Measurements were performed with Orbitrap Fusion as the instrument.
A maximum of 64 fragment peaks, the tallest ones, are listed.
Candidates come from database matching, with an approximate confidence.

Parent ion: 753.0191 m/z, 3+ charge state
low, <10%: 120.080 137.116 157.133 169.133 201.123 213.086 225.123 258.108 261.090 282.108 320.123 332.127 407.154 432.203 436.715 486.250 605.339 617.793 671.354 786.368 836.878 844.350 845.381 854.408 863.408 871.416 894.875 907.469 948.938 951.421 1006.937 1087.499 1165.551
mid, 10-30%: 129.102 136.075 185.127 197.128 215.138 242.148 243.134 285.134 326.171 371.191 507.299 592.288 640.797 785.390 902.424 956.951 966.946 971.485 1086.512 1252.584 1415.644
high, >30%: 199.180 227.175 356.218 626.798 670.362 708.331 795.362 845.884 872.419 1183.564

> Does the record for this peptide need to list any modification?
Yep: phosphorylation on S9, a heavy SILAC label on K16 and a heavy SILAC label on R19.

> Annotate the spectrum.
185.127 (y1 +R(+10.01)) | 242.148 (y2 +G) | 371.191 (y3 +E) | 507.299 (y4 +K(+8.01)) | 670.362 (y5 +Y) | 785.390 (y6 +D) | 872.419 (y7 +S) | 436.715 (y7²⁺) | 971.485 (y8 +V) | 486.250 (y8²⁺) | 1086.512 (y9 +D) | 1183.564 (y10 +P) | 592.288 (y10²⁺) | 844.350 (y14²⁺) | 894.875 (y15²⁺ +T) | 951.421 (y16²⁺ +L) | 227.175 (b2 +LL) | 356.218 (b3 +E) | 907.469 (b8) | 225.123 (y2-NH3) | 854.408 (y7-H2O) | 1165.551 (y10-H2O) | 1252.584 (y11-H3PO4) | 626.798 (y11-H3PO4²⁺) | 1415.644 (y12-H3PO4) | 708.331 (y12-H3PO4²⁺) | 795.362 (y14-H3PO4²⁺) | 845.884 (y15-H3PO4²⁺) | 902.424 (y16-H3PO4²⁺) | 966.946 (y17-H3PO4²⁺) | 1006.937 (y17-H2O²⁺) | 199.180 (a2) | 197.128 (int(LT-H2O)) | 213.086 (int(PD)) | 215.138 (int(LT)) | 243.134 (int(LE)) | 136.075 (imm. Y) | 671.354 (y5 iso1) | 1087.499 (y9 iso1)

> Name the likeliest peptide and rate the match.
LLELTSSYS(+79.97)PDVSDYK(+8.01)EGR(+10.01) [0.99]

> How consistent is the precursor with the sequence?
m/z (calc) = 753.0179; error = +1.6 ppm.

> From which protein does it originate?
Coilin (COIL, P38432), residues 481 to 499.